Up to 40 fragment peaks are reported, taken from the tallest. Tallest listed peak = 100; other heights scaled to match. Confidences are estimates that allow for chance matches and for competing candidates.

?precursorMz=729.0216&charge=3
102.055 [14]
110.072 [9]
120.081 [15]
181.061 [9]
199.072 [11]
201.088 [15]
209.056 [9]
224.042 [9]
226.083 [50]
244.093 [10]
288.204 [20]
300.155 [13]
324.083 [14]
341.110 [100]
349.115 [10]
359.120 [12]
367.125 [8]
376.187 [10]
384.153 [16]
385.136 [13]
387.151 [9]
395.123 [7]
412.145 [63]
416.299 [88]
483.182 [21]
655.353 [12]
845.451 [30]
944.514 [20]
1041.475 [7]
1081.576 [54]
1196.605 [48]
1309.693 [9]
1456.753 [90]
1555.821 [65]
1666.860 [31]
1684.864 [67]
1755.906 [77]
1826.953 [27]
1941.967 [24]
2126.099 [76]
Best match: ENDAAEVFIDHVDQADIRK
Estimated probability: 99%
Next best: nothing close
Formula: C93H145N27O34 | Theoretical neutral mass: 2184.0447 Da | Mass error: -0.8 ppm | Explained intensity: 82% | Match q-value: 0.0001 | Protein: Uncharacterized protein YhcB (yhcB, P54586) | Protein positions: 27-45 | Species: Bacillus subtilis | Measured neutral mass: 2184.043 Da | Residues the ladder does not order: E1-N2, D13-D16, I17-K19
Annotated peaks: y_3 = 416.299 | y_7 = 845.451 | y_8 = 944.514 | y_9 = 1081.576 | y_10 = 1196.605 | y_11 = 1309.693 | y_11²⁺ = 655.353 | y_12 = 1456.753 | y_13 = 1555.821 | y_14 = 1684.864 | y_15 = 1755.906 | y_16 = 1826.953 | y_17 = 1941.967 | b_2 = 244.093 | b_3 = 359.120 | y_14-H2O = 1666.860 | b_2-H2O = 226.083 | b_3-H2O = 341.110 | b_4-H2O = 412.145 | b_5-H2O = 483.182 | a_1 = 102.055 | int AE = 201.088 | int AEV = 300.155 | int EVF = 376.187 | int DAAE = 387.151 | imm(H) = 110.072 | imm(F) = 120.081

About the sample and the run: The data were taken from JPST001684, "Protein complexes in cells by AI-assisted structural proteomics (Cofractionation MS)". Sample from Bacillus subtilis subsp. subtilis str. 168. Conditions of this sample: strain: 168. Proteins were cut into peptides with trypsin. Instrument | Q Exactive.